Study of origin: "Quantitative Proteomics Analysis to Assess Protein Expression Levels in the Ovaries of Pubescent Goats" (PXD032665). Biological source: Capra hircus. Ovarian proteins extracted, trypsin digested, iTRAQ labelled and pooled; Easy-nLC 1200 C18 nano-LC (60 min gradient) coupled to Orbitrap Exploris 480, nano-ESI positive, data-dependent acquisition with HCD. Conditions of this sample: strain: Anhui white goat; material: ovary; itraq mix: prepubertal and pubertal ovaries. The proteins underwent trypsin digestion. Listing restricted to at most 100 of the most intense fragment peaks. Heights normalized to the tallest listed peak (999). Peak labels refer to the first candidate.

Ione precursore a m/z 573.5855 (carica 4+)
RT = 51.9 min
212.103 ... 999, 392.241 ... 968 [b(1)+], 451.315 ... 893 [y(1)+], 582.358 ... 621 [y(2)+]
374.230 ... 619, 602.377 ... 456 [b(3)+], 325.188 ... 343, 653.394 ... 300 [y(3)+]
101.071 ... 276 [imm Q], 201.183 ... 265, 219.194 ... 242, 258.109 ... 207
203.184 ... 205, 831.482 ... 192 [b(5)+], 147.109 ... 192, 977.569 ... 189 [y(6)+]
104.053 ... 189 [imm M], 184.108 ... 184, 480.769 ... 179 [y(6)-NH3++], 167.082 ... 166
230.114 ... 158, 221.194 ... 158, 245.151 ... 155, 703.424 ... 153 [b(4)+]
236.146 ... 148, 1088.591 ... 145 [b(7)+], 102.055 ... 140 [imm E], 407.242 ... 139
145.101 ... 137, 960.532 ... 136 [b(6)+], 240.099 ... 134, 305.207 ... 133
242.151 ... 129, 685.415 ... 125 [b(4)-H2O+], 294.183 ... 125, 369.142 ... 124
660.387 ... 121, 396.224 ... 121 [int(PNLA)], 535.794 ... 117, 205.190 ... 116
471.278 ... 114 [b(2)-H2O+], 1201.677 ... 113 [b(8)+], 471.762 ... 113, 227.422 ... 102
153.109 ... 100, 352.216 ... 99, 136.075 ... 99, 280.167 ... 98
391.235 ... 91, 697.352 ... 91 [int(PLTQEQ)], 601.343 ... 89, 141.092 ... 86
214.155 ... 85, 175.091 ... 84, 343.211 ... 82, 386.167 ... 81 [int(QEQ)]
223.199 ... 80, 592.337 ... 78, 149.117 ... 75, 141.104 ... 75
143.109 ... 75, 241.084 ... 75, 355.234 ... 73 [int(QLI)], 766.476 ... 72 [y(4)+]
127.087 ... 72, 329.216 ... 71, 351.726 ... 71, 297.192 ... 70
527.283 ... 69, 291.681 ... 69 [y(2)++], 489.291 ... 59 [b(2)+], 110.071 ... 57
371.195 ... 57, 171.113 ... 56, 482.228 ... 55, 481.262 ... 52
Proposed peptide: (itraq8)-SPLTQEQLIPNLAMK(itraq8) [secure]
PTMs: an iTRAQ 8-plex tag on the N-terminus and an iTRAQ 8-plex tag on K15
Calculated mass: 2290.3180 Da
Error: -2.2 ppm
Share of listed intensity explained: 43%
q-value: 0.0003
Protein match: E3 ubiquitin-protein ligase CHIP (STUB1, A0A452E6Z8)
Location: 273-287
Protein's organism: Capra hircus
Order not shown by the fragments: P10-N11